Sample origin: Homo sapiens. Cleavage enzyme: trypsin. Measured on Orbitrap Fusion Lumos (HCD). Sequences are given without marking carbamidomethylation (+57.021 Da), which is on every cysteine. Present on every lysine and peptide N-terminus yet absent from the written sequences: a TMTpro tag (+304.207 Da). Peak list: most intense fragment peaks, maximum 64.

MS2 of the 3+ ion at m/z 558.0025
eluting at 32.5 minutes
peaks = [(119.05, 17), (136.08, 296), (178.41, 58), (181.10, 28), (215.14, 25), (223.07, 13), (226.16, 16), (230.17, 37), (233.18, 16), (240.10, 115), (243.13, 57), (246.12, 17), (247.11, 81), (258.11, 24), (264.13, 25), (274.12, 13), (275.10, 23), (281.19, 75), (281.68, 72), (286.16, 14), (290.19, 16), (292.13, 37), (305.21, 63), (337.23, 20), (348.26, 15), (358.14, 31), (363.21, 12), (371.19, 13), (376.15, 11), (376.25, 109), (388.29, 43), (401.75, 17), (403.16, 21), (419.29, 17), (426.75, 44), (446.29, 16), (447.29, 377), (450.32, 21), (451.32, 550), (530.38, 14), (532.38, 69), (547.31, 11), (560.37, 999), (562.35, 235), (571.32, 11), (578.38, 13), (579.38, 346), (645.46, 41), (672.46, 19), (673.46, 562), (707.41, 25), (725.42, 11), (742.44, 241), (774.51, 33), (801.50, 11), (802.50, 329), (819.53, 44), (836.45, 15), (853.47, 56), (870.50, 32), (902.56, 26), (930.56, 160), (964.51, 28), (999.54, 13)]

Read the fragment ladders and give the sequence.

From precursor m/z 558.0025 and charge 3+, the neutral mass comes to 1670.986 Da.

Beginning at water plus a proton (19.018), read the y ions from the C-terminus:
y1 451.32: +432.30 = K(+304.21)
y2 579.38: +128.06 = Q
y3 742.44: +163.06 = Y
y4 870.50: +128.06 = Q
y5 999.54: +129.04 = E
Last y -> MH+ (whole peptide): 672.45 = a gap, not read here

Take a proton (1.007) as the start and read the b series from the N-terminus:
b1 376.25: +375.24 = A with the terminal +304.21
b2 447.29: +71.04 = A
b3 560.37: +113.08 = L/I
b4 673.46: +113.09 = L/I
b5 802.50: +129.04 = E
b6 930.56: +128.06 = Q
Going from the last b ion to the whole peptide (MH+ minus water): 723.42 = a gap, not read here

Peptide matched to the spectrum: AALLEQYQK, computed mass 1670.985 Da. Caveat: nothing in these steps tells L from I.

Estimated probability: 99%
Peak assignments: {"immonium Y": 136.08, "LE-28 internal": 215.14, "y1^2+": 226.16, "EQ-18 internal": 240.10, "LE internal": 243.13, "EQ internal": 258.11, "QY-28 internal": 264.13, "y2-17^2+": 281.68, "y2^2+": 290.19, "QY internal": 292.13, "tag ion": 305.21, "a1": 348.26, "y3-17^2+": 363.21, "LEQ internal": 371.19, "b1": 376.25, "a2": 419.29, "b2": 447.29, "y1": 451.32, "a3": 532.38, "b3": 560.37, "y2-17": 562.35, "y2": 579.38, "a4": 645.46, "b4": 673.46, "y3-17": 725.42, "y3": 742.44, "a5": 774.51, "b5": 802.50, "y4-17": 853.47, "y4": 870.50, "a6": 902.56, "b6": 930.56, "y5": 999.54}